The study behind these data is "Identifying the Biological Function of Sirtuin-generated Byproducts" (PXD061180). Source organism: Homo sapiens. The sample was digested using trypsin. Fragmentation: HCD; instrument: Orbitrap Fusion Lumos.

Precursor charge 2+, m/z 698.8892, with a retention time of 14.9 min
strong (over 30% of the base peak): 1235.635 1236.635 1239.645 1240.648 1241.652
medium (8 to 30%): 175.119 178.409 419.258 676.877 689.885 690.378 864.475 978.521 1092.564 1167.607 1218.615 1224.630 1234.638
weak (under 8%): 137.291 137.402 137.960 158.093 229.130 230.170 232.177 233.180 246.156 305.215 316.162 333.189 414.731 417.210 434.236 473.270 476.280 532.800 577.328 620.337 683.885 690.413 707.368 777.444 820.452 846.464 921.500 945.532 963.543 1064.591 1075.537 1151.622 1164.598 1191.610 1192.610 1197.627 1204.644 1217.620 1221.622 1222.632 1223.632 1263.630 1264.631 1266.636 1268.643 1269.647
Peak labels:
- y1, 175.119
- y2, 246.156
- y3, 333.189
- y4, 434.236
- y6, 620.337
- y7, 707.368
- y8, 820.452
- y9, 921.500
- y10, 978.521
- b1, 419.258
- b2, 476.280
- b3, 577.328
- b4, 690.413
- b5, 777.444
- b6, 864.475
- b7, 963.543
- b8, 1064.591
- b9, 1151.622
- y1-NH3, 158.093
- y2-NH3, 229.130
- y3-NH3, 316.162
- y4-NH3, 417.210
- b6-H2O, 846.464
- b7-H2O, 945.532
- b10-H2O, 1204.644
- prec-H2O++, 689.885
- prec-NH3++, 690.378
- tag ion, 305.215
Potential peptides: {"(tmtpro)-NGTLSSVTSAR": "99%"}
Modifications: a TMTpro tag on the N-terminus | Elemental formula: C51[13C]7H102N16[15N]2O21 | Bond coverage: 10 of 10 | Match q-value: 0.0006 | Organism: Homo sapiens | Neutral mass: 1395.764 Da | Residues whose order the peaks leave open: none